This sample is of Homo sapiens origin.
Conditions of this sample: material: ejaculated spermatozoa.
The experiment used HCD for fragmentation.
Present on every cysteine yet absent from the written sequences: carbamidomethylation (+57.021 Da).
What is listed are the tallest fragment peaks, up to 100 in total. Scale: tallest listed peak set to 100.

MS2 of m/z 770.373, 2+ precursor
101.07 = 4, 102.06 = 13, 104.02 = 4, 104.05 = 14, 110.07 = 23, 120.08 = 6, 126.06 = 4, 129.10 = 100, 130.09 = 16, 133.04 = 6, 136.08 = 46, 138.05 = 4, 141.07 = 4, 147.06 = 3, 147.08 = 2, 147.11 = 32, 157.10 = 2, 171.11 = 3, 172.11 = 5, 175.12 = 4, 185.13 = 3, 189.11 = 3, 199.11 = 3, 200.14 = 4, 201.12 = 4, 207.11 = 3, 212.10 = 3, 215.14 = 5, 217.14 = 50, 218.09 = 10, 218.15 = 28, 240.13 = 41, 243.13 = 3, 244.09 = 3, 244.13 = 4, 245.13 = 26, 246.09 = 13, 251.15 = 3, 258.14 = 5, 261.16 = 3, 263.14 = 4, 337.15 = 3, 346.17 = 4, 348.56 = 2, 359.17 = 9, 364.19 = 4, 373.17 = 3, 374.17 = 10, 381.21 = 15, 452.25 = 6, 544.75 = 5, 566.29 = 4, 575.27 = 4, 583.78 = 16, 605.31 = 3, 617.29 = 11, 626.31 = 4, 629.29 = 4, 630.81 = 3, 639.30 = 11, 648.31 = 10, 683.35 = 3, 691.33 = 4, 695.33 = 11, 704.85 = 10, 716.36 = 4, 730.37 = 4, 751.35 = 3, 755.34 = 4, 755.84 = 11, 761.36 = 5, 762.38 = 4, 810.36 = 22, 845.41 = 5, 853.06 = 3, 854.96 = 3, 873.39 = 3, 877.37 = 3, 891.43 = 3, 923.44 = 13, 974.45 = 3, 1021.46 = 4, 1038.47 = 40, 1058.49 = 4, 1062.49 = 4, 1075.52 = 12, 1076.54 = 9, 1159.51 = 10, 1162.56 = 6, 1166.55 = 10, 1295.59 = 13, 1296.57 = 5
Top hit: MLEKDIDENAYAK [0.99]
Modified residues: none
Chemical formula: C66H106N16O24S
Calculated monoisotopic mass: 1538.7287 Da
Protein match: 26S proteasome non-ATPase regulatory subunit 2 (PSMD2, Q13200)
Residues: 216-228
Protein's organism: Homo sapiens
Matched peaks: 129.10: y1-H2O, 217.14: a2, 136.08: imm(Y), 240.13: internal EK-H2O, 1038.47: y9, 147.11: y1, 218.15: y2, 245.13: b2, 810.36: y7, 583.78: y10²⁺, 130.09: y1-NH3, 381.21: y3, 104.05: imm(M), 1295.59: y11, 923.44: y8, 102.06: imm(E), 695.33: y6, 617.29: b5, 639.30: y11-H2O²⁺, 374.17: b3, 1159.51: b10, 648.31: y11²⁺, 1166.55: y10, 704.85: y12²⁺, 452.25: y4, 544.75: b9²⁺, 215.14: internal LE-CO, 845.41: b7, 761.36: p-H2O²⁺, 258.14: internal EK, 566.29: y5, 730.37: b6, 200.14: y2-H2O, 364.19: y3-NH3, 201.12: y2-NH3, 1021.46: y9-NH3, 575.27: y10-NH3²⁺, 346.17: a3, 974.45: b8, 244.09: internal EN, 373.17: internal EKD, 243.13: internal LE